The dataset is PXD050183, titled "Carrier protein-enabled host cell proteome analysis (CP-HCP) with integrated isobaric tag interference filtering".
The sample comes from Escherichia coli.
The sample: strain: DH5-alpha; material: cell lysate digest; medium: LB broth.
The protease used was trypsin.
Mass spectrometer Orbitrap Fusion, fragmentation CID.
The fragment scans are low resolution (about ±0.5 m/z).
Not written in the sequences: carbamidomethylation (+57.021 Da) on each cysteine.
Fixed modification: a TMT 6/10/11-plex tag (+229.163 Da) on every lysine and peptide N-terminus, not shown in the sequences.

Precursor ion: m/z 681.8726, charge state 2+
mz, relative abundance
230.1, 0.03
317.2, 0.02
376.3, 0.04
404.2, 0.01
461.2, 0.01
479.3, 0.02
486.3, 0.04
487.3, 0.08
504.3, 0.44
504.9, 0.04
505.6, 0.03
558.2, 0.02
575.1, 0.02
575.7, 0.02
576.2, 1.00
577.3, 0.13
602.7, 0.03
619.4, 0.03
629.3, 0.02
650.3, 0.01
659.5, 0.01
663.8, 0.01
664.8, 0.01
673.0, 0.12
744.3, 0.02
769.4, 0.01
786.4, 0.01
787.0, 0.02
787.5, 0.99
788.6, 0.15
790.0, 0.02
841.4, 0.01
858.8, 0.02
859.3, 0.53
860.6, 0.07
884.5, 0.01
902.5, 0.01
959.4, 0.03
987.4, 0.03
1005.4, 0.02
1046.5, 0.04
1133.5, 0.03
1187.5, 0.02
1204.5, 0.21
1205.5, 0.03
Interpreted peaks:
ion	m/z
y2	504.3
y3	619.4
y5	787.5
y8	1046.5
b1	317.2
b2	404.2
b3	461.2
b4	576.2
b6	744.3
b7	859.3
b8	987.4
y2-18	486.3
y2-17	487.3
y5-18	769.4
y6-18	884.5
b7-18	841.4
p-18^2	673.0
b4+i	577.3
y5+i	788.6
Proposed peptides:
1. SSGDPADQK, confident
PTMs: only the fixed ones
Elemental formula: C51[13C]8H97N13[15N]2O21
Calculated monoisotopic mass: 1361.7193 Da
Precursor mass error: +8.4 ppm
Cleavages seen: 7 of 8
Protein: Protein ElaB (elaB, P0AEH7)
Location: 27-35
Organism: Escherichia coli
Order not fixed by the main ion series: P5-A6